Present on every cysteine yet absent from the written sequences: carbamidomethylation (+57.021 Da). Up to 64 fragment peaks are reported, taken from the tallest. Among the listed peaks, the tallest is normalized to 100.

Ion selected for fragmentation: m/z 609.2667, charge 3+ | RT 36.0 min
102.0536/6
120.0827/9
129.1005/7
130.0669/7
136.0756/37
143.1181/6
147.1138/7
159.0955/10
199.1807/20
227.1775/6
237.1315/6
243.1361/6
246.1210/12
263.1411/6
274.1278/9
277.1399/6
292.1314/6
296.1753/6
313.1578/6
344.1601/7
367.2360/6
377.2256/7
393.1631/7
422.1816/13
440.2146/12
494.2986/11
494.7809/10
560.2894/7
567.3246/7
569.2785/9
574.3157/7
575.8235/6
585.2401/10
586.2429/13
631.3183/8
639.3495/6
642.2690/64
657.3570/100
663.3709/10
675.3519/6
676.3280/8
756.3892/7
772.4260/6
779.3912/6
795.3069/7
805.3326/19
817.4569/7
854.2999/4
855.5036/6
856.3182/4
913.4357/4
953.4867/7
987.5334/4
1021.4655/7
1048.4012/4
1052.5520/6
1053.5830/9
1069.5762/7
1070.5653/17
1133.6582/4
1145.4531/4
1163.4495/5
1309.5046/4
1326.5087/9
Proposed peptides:
- LISWYDNEYGYSCR	0.99
Mods: only the fixed ones
Elemental formula: C82H112N20O26S
Backbone bonds with an ion: 8 of 13
Protein match: Glyceraldehyde-3-phosphate dehydrogenase (A0A1Z5L6N5)
Taxon: Ornithodoros moubata
Observed mass: 1824.778 Da
Peak labels:
m/z 136.0756: immonium Y
m/z 199.1807: a2
m/z 227.1775: b2
m/z 422.1816: y3
m/z 585.2401: y4
m/z 642.2690: y5
m/z 805.3326: y6
m/z 1021.4655: b8
m/z 1048.4012: y8
m/z 1145.4531: y9-H2O
m/z 1163.4495: y9
m/z 1309.5046: y10-NH3
m/z 1326.5087: y10

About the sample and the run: The biological source of the sample is Ornithodoros moubata. Recorded for this sample: material: saliva; time: adult. Digestion: trypsin. Acquired on TripleTOF 6600.